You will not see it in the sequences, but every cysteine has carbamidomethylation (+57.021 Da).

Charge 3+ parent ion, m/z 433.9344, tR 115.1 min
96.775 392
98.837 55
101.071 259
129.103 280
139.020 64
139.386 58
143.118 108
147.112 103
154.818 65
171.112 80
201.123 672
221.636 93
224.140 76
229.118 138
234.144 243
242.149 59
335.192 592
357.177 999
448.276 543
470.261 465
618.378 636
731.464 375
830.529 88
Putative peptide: DLQIVLGLITSK 99%
PTMs: none
Calculated mass: 1298.7810 Da
Share of listed intensity explained: 88%
Bond coverage: 9 of 11
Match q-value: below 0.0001
From protein: Uncharacterized protein YxjH (yxjH, P42319)
Protein positions: 302-313
Order not fixed by the main ion series: D1-L2, G7-L8
Assigned peaks: 147.112 [y(1)], 234.144 [y(2)], 335.192 [y(3)], 448.276 [y(4)], 618.378 [y(6)], 731.464 [y(7)], 830.529 [y(8)], 229.118 [b(2)], 357.177 [b(3)], 470.261 [b(4)], 129.103 [y(1)-H2O], 201.123 [a(2)], 143.118 [int(LG-CO)], 171.112 [int(LG)], 242.149 [int(LQ)], 101.071 [imm Q]

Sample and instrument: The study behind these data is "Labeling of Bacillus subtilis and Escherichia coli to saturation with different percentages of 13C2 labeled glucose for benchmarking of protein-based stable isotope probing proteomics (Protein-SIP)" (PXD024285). Organisms in this study: Escherichia coli and Bacillus subtilis subsp. subtilis 6051-HGW. Digestion protease: trypsin. Fragmentation was carried out by HCD, with Q Exactive Plus as the instrument.